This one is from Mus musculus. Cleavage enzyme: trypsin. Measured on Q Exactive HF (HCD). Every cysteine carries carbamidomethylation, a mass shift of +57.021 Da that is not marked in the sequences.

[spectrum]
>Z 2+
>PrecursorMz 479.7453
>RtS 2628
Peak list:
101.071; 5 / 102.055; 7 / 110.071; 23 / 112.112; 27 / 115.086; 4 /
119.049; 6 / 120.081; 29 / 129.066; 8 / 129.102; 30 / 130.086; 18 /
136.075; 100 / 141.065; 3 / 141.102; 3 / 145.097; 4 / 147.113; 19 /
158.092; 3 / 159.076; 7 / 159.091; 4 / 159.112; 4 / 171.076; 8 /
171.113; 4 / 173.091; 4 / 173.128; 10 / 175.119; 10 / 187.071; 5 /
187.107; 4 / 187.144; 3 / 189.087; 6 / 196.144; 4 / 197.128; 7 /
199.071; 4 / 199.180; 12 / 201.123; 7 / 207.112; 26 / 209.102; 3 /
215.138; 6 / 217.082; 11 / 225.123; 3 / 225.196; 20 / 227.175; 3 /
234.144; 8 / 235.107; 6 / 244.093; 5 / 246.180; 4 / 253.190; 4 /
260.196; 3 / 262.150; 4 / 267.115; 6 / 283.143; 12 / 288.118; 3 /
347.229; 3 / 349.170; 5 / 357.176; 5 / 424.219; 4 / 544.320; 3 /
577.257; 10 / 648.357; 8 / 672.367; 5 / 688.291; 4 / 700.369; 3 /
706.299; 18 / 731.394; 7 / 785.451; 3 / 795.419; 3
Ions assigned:
y1: 147.113
y2: 234.144
y3: 349.170
y6: 648.357
y7: 795.419
y1-H2O: 129.102
y1-NH3: 130.086
a2: 283.143
F immonium: 120.081
Y immonium: 136.075
Proposed sequence: YFSVIDSK
Confidence: 0.98
Runners-up: none
Chemical formula: C45H67N9O14
Mass error: -4.9 ppm
Explained intensity: 39%
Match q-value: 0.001
Protein match: Protein adenylyltransferase FICD (Ficd, Q8BIX9)
Neutral mass: 957.476 Da
Order taken from the database: S3-I5